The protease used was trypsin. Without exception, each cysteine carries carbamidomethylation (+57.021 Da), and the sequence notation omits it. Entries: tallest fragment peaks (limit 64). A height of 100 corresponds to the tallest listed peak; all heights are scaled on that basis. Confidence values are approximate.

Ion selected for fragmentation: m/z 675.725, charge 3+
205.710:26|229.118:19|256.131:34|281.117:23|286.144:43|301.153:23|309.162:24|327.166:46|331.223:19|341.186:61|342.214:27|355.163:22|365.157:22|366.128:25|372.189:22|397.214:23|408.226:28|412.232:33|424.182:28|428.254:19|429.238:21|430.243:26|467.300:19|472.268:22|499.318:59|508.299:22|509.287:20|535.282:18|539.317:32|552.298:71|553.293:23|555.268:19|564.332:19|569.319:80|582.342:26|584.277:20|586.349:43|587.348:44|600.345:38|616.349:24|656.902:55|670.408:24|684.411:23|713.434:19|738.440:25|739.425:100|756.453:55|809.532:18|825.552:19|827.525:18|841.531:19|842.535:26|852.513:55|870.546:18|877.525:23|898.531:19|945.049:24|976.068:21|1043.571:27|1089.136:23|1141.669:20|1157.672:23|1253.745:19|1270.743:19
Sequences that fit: {"SNAVDLIISDKIGLPGTRR": 0.90}
PTMs: none; Elemental formula: C87H153N27O28; Monoisotopic mass: 2024.1378 Da; Share of listed intensity explained: 34%; Backbone bonds with an ion: 7 of 18; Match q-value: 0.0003; Measured neutral mass: 2024.153 Da; Order not shown by the fragments: S1-V4, D5-L6, S9-D10, K11-I12, G13-L14, P15-T17
Assigned peaks: 256.131 is PGT internal | 331.223 is y(2) | 355.163 is b(4)-NH3 | 372.189 is b(4) | 412.232 is PGTR internal | 429.238 is IISD internal | 472.268 is y(4)-NH3 | 499.318 is y(9) 2+ | 569.319 is y(5)-NH3 | 586.349 is y(5) | 600.345 is y(11) 2+ | 713.434 is y(13) 2+ | 738.440 is y(7)-H2O | 739.425 is y(7)-NH3 | 756.453 is y(7) | 852.513 is y(8)-NH3